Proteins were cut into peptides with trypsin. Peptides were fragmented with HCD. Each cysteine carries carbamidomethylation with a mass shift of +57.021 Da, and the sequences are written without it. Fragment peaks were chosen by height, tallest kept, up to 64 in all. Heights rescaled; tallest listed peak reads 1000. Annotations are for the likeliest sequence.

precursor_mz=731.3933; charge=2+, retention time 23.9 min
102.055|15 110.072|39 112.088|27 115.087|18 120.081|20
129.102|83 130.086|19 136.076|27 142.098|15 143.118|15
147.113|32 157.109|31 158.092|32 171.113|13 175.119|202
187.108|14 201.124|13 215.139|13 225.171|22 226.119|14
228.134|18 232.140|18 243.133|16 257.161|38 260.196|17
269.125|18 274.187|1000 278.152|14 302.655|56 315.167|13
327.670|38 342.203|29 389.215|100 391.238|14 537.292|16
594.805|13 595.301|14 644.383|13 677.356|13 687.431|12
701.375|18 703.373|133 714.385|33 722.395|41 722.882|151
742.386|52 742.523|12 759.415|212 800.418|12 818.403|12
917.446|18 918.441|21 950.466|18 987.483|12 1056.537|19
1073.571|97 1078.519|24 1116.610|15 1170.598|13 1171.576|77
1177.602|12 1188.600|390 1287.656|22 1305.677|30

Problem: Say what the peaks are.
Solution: 175.119 = y_1, 274.187 = y_2, 389.215 = y_3, 703.373 = y_6, 818.403 = y_7, 1305.677 = y_11, 644.383 = b_5, 759.415 = b_6, 1073.571 = b_9, 537.292 = b_9^2, 1188.600 = b_10, 594.805 = b_10^2, 1287.656 = b_11, 157.109 = y_1-18, 158.092 = y_1-17, 257.161 = y_2-17, 742.386 = b_6-17, 1056.537 = b_9-17, 1170.598 = b_10-18, 1171.576 = b_10-17, 722.395 = precursor-18^2, 722.882 = precursor-17^2, 228.134 = int NL, 315.167 = int DKA, 112.088 = Imm-R-17, 120.081 = Imm-F, 595.301 = b_10^2+i

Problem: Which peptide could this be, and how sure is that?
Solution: RLFNLDKADDVR
Est. probability: 99%
Alternative assignments: none in contention

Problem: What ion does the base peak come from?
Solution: m/z 274.187 is due to y_2, that is, the last 2 residues (VR), charge 1+.

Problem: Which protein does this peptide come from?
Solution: 40S ribosomal protein S6 (EmuJ_000877900, A0A068YG06), residues 142 to 153.

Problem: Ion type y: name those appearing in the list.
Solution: y1, y2, y3, y6, y7 and y11.